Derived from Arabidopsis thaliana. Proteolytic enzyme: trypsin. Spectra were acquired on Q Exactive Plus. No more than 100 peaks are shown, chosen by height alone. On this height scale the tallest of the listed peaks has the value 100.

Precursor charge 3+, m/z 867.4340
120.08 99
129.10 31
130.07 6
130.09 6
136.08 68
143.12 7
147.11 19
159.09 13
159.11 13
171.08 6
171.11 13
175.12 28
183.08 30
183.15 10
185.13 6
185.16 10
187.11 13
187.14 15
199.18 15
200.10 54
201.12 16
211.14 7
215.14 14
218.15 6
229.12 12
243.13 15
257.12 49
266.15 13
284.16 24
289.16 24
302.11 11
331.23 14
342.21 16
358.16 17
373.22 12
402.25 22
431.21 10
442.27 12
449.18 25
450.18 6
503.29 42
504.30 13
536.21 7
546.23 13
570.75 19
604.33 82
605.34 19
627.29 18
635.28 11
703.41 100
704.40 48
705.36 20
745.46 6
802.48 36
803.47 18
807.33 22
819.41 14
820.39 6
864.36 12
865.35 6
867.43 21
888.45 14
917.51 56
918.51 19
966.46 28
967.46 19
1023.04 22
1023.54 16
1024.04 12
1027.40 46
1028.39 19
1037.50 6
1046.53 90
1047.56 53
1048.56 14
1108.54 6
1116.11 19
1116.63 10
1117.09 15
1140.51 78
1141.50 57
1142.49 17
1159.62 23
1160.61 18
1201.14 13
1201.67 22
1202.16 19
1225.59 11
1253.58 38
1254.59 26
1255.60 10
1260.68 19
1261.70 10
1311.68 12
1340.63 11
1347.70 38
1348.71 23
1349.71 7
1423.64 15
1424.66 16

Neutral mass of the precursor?
2599.280 Da, obtained as 3 × (m/z − 1.00728).

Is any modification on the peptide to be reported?
Yes. To report: deamidation on N7.

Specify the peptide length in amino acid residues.
The peptide has 23 residues.

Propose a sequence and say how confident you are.
TDRFDGN[+0.9840]GYLISTIEDVVTTLNR
How sure: near certain, 98%
Other candidates: none close

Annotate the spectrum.
imm. F 120.08; imm. Y 136.08; y1 175.12; internal TI-CO 187.14; internal IS 201.12; internal TI 215.14; internal IE 243.13; y2 289.16; internal IED 358.16; y3 402.25; y4 503.29; y4 13C 504.30; b10++ 570.75; y5 604.33; y5 13C 605.34; b11++ 627.29; b5 635.28; y6 703.41; y7 802.48; b7 807.33; b8 864.36; y8 917.51; y8 13C 918.51; b9 1027.40; y9 1046.53; b10 1140.51; y10 1159.62; a11 1225.59; b11 1253.58; b11 13C 1254.59; b11 13C2 1255.60; y11 1260.68; b12 1340.63; y12 1347.70; b13-H2O 1423.64; b13-NH3 1424.66

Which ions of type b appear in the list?
b5, b7, b8, b9, b10, b11 and b12.

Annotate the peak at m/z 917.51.
Identity of m/z 917.51: y8 - the last 8 residues (DVVTTLNR), charge 1+.

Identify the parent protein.
Glycerophosphodiester phosphodiesterase GDPDL1 (GDPDL1, Q7Y208), residues 153 to 175 (not unique: other genes encoding it, 1).